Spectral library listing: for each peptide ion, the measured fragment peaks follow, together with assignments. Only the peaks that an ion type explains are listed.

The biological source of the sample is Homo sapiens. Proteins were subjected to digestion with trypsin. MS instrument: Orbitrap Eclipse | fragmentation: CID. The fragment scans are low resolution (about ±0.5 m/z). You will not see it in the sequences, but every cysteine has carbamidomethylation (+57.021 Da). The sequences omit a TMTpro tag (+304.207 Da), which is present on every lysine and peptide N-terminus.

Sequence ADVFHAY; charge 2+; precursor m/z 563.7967
[874.43,5] b(5)
[738.43,9] b(4) isotope
[737.43,48] b(4)
[637.35,2] y(5) isotope
[636.33,10] y(5)
[591.32,1] b(3) isotope
[590.33,7] b(3)
[554.83,13] parent-H2O^2+
[538.14,1] y(4) isotope
[537.21,3] y(4)
[492.34,1] b(2) isotope
[491.29,16] b(2)
[473.29,100] b(2)-H2O or b(6)^2+
[437.66,89] b(5)^2+
[390.16,9] y(3)
How sure: almost certain

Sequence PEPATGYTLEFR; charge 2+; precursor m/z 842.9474
[1511.76,6] b(11) isotope
[1510.80,11] b(11)
[1364.76,8] b(10) isotope
[1363.73,37] b(10)
[1283.60,8] y(11)
[1234.66,7] b(9)
[1155.62,30] y(10) isotope
[1154.59,100] y(10)
[1121.74,7] b(8)
[1020.52,12] b(7)
[986.41,10] y(8)
[885.37,8] y(7)
[833.99,17] parent-H2O^2+
[800.52,7] b(5)
[699.43,7] b(4)
[671.55,8] a(4)
[665.33,7] y(5)
[532.27,7] b(2) isotope
[531.33,48] b(2)
[503.30,7] a(2)
[451.31,15] y(3)
[322.28,17] y(2)
How sure: almost certain